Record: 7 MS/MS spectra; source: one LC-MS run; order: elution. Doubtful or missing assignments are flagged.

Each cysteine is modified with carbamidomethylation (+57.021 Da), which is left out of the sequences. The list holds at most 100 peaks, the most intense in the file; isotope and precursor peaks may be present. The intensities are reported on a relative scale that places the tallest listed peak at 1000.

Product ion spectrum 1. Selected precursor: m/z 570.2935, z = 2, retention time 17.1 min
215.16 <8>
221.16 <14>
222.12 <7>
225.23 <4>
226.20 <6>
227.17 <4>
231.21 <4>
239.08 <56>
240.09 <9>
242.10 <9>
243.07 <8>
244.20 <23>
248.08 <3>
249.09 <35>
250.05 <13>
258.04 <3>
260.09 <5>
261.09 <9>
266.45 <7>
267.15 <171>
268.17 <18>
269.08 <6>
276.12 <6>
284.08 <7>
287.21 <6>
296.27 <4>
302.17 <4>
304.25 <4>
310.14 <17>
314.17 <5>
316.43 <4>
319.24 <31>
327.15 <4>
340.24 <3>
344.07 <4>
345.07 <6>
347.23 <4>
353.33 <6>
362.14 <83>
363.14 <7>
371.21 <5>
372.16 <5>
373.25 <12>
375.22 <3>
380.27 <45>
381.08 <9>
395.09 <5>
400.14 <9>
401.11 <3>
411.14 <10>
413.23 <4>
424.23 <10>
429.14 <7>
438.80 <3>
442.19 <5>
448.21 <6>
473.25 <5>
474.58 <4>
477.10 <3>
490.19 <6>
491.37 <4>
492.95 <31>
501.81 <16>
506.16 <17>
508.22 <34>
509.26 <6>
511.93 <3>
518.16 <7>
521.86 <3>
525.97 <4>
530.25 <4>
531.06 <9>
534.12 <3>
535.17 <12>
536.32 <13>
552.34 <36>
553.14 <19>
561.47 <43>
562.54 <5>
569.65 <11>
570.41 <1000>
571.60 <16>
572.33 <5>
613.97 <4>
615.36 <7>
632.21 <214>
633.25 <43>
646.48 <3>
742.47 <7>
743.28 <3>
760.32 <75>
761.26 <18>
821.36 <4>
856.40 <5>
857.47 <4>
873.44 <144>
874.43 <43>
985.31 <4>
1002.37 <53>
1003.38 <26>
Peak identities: -
Suggested sequence: none found

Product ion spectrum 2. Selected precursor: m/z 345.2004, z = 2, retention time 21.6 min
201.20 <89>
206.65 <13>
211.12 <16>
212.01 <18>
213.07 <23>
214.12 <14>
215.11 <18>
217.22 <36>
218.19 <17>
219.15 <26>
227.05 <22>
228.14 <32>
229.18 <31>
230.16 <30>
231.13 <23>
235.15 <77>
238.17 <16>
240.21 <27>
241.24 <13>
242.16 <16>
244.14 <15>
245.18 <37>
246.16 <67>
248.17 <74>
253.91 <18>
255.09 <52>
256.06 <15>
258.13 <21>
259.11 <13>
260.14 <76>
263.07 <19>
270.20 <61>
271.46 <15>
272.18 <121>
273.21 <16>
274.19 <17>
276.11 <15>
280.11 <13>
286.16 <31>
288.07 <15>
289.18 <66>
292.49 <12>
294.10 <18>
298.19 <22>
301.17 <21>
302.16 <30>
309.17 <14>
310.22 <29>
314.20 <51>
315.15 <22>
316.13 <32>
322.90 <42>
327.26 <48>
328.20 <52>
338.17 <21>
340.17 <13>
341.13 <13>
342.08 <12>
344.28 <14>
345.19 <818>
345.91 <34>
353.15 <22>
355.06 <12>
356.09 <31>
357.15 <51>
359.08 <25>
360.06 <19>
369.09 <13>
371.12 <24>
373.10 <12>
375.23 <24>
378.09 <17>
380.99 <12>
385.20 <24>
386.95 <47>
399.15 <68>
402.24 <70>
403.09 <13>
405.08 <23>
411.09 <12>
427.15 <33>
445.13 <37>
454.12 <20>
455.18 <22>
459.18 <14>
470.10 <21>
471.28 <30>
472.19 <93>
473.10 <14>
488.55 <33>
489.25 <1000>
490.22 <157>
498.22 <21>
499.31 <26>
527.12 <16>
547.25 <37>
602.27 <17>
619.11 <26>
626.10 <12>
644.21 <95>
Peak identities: b2 = 201.20 | y3-NH3 = 272.18 | y3 = 289.18 | b3 = 314.20 | y5-H2O = 471.28 | y5-NH3 = 472.19 | y5-NH3 isotope = 473.10 | y5 = 489.25 | y5 isotope = 490.22
Suggested sequence: SILSGGR (very low, 30%); else something unlisted (moderate, 70%)

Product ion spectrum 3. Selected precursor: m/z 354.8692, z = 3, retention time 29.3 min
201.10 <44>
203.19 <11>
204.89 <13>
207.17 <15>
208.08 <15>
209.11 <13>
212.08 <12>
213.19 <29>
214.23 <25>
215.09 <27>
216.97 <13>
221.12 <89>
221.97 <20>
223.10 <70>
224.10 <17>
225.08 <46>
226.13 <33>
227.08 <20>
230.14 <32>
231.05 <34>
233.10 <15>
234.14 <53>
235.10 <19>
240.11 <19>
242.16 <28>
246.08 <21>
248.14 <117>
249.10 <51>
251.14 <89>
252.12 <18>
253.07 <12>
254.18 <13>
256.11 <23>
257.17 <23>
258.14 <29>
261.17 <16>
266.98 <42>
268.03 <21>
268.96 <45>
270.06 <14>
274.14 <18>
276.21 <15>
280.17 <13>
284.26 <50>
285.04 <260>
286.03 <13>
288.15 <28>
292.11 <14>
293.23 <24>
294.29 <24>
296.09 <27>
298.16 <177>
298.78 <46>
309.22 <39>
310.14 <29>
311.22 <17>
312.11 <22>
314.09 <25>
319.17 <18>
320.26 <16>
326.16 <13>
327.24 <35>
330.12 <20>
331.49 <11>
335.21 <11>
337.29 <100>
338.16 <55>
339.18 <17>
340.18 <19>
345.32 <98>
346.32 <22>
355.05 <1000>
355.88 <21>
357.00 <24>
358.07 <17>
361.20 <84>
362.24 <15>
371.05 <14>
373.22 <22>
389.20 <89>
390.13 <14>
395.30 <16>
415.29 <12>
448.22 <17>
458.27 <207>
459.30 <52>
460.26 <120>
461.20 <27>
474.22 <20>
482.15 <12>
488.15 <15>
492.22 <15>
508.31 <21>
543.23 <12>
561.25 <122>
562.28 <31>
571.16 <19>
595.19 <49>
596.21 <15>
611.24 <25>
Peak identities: -
Suggested sequence: none found

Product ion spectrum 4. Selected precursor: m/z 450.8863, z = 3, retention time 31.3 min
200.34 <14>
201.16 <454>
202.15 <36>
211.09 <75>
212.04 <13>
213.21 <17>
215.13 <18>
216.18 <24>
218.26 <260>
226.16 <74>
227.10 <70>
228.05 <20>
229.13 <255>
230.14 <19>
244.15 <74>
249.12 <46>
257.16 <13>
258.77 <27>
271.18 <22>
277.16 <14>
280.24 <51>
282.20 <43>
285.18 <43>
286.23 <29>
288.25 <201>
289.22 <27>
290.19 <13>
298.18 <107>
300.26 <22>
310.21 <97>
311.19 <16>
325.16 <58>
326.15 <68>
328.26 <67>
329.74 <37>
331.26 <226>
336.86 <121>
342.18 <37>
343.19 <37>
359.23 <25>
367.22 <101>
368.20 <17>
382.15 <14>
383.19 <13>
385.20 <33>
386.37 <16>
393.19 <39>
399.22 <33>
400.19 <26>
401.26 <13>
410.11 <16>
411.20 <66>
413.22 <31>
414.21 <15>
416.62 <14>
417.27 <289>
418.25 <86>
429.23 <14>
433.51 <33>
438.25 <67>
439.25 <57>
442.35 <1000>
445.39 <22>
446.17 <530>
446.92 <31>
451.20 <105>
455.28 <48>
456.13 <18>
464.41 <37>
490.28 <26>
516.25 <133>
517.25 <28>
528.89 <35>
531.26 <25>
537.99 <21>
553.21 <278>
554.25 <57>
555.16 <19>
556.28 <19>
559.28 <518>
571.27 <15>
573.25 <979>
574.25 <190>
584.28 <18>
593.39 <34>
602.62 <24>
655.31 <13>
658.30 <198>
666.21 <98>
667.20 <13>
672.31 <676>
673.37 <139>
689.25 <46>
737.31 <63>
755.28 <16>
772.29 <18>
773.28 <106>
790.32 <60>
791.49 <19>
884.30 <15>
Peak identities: -
Suggested sequence: not identified

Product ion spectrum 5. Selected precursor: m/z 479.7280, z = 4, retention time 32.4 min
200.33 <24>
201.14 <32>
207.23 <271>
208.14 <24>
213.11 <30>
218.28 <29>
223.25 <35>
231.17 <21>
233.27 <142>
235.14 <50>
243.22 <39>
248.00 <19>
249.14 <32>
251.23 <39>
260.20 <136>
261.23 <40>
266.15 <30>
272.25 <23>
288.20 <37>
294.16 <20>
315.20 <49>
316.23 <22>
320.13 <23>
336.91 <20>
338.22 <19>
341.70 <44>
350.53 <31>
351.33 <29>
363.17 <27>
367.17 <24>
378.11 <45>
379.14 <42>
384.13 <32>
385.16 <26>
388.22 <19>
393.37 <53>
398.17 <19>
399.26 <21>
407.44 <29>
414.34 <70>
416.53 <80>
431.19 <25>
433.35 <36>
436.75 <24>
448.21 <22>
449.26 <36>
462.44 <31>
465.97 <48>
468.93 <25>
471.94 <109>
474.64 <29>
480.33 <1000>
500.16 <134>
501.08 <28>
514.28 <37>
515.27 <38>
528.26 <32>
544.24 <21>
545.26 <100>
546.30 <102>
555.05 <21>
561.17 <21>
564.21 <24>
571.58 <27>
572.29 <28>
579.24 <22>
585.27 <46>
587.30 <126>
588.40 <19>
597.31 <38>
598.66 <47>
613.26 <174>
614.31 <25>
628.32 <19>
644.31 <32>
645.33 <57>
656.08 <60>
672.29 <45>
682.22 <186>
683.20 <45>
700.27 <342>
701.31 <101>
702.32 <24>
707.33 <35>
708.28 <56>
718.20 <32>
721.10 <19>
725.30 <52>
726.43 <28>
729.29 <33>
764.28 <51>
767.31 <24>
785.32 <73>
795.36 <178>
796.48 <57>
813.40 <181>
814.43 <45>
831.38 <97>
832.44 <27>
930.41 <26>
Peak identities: -
Suggested sequence: no confident match

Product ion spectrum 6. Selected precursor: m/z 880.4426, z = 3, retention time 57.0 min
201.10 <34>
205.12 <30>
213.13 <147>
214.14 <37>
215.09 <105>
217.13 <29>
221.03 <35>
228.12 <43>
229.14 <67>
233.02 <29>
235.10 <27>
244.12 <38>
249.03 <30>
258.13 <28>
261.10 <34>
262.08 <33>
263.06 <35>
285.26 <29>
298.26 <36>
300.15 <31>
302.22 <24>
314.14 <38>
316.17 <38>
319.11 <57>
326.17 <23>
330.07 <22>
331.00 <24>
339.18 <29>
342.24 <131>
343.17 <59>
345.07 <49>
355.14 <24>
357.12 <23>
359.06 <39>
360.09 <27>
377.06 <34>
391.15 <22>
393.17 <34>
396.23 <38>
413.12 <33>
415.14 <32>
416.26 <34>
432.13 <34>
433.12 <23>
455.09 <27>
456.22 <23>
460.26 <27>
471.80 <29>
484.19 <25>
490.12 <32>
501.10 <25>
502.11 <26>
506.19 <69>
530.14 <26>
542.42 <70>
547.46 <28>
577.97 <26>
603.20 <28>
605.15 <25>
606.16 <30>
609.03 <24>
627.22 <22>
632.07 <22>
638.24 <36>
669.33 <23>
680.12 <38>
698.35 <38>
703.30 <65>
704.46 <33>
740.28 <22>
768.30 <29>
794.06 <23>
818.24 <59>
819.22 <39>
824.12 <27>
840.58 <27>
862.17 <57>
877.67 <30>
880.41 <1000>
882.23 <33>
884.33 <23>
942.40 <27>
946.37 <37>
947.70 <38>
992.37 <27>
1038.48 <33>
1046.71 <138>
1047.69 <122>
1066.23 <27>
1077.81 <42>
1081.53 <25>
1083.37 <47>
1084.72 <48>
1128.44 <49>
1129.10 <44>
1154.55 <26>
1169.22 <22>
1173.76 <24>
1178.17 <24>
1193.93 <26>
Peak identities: -
Suggested sequence: no reliable match

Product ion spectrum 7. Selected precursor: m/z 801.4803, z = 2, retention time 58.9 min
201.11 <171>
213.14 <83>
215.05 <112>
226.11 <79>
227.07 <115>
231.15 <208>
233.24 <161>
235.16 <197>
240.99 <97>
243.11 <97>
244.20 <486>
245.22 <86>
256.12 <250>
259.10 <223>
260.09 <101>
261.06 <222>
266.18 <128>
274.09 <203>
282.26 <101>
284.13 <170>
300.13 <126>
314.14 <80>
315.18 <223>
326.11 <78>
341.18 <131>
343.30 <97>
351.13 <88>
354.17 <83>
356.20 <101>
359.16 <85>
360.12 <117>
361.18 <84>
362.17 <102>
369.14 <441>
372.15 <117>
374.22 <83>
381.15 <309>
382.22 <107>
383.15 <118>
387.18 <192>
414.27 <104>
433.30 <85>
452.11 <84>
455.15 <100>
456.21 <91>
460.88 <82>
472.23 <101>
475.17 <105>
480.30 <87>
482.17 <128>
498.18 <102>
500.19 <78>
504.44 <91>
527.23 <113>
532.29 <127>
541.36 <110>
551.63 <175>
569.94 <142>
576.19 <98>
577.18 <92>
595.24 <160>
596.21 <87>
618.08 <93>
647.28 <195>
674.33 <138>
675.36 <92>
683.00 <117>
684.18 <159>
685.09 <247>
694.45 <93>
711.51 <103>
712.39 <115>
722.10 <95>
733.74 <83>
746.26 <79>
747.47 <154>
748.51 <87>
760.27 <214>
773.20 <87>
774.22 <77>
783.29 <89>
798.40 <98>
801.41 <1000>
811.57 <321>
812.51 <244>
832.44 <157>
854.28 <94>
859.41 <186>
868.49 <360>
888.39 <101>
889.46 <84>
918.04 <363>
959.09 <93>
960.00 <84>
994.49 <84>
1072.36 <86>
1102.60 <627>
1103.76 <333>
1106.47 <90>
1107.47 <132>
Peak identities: y2-H2O = 226.11 | y2 = 244.20 | b3-H2O = 256.12 | b3 = 274.09 | y3 = 343.30 | a4 = 359.16 | b4-H2O = 369.14 | b4 = 387.18 | a5 = 472.23 | b5-H2O = 482.17 | b5 = 500.19 | y5 = 527.23 | y10 = 1102.60 | y10 isotope = 1103.76
Suggested sequence: SVSLLPTTYIAIVPK (moderate, 80%); else something unlisted (very low, 20%)

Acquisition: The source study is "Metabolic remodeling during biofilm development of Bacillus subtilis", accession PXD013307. Source organism: Bacillus subtilis subsp. subtilis NCIB 3610 = ATCC 6051 = DSM 10. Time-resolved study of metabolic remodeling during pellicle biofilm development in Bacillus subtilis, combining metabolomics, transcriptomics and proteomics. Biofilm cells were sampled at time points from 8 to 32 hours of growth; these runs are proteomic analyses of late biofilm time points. Experimental condition: strain: NCIB 3610; material: pellicle biofilm cells; time: 32 h. Protease: trypsin. Peptides were fragmented with HCD. Expect fragment mass errors of up to 0.5 m/z.